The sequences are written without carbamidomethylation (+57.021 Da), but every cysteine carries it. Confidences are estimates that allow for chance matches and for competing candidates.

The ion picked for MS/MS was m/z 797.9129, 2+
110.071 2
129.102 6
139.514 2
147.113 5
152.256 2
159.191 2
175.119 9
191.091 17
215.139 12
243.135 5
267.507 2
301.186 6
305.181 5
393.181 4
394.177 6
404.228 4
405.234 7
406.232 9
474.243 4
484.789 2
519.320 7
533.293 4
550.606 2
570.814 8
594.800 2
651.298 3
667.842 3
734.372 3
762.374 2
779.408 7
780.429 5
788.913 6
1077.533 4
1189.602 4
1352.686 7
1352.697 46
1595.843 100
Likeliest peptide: LEPDGDRGHVLTGTK
Est. probability: 0.99
Mods: none
Elemental formula: C67H111N21O24
Calculated monoisotopic mass: 1593.8111 Da
Share of listed intensity explained: 38%
Bonds covered: 7 of 14
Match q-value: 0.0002
Source protein: Dibenzothiophene monooxygenase (soxC3, A0ABY3ZHL3)
Protein positions: 162-176
Measured neutral mass: 1593.811 Da
Fragment matches: 110.071 (imm(H)), 129.102 (y1-H2O), 147.113 (y1), 215.139 (a2), 243.135 (b2), 305.181 (y3), 406.232 (y4), 484.789 (y9²⁺), 519.320 (y5), 533.293 (y10-H2O²⁺), 570.814 (y11²⁺), 667.842 (y13-H2O²⁺), 788.913 (prec-H2O²⁺), 1189.602 (b11), 1352.697 (y13)

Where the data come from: Source organism: Streptomyces rimosus subsp. rimosus. Recorded for this sample: material: cells. Digestion was done with trypsin. For these measurements the instrument was Q Exactive HF. Multiply charged fragments may be listed at their singly charged m/z, since the data were charge-deconvoluted.